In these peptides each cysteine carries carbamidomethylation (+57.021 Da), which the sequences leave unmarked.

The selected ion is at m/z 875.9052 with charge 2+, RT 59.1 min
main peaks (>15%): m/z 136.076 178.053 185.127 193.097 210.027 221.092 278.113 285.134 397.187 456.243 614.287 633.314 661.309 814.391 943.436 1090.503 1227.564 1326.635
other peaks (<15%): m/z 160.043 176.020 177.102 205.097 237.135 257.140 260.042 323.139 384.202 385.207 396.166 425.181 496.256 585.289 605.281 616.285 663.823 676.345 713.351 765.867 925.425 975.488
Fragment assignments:
y1 +R[+10.0083]: 185.127
y3 +AE: 385.207
y4 +A: 456.243
y5 +E: 585.289
y6 +Q: 713.351
y7 +T: 814.391
y8 +E: 943.436
y9 +F: 1090.503
y10 +H: 1227.564
y10(2+): 614.287
y11 +V: 1326.635
y11(2+): 663.823
y13(2+) +GF: 765.867
b2 +GY: 221.092
b3 +G: 278.113
b4 +F: 425.181
b6 +VH: 661.309
y8-18: 925.425
y10-18(2+): 605.281
a2: 193.097
a4: 397.187
a6: 633.314
GF-28 internal: 177.102
GF internal: 205.097
VH internal: 237.135
HF-28 internal: 257.140
HF internal: 285.134
FVH internal: 384.202
immonium Y: 136.076
Peptide matches:
- GYGFVHFETQEAAER[+10.0083] - 99%
Modifications: a heavy SILAC label on R15 | Molecular formula: C72[13C]6H109N17[15N]4O25 | Theoretical neutral mass: 1749.7986 Da | Source protein: Polyadenylate-binding protein 1 (PABPC1, P11940) | Location: 139-153 | Neutral mass: 1749.796 Da | Order not shown by the fragments: G1-Y2, A13-E14

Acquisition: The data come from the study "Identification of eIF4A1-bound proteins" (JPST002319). The origin of the sample is Homo sapiens. Recorded for this sample: strain: HEK293; material: cells; extract: streptavidin pulldown; silac mix: light naive cells vs heavy SBP-tagged eIF4A1-expressing cells. Peptides were produced with trypsin as the protease. Instrument = Q Exactive.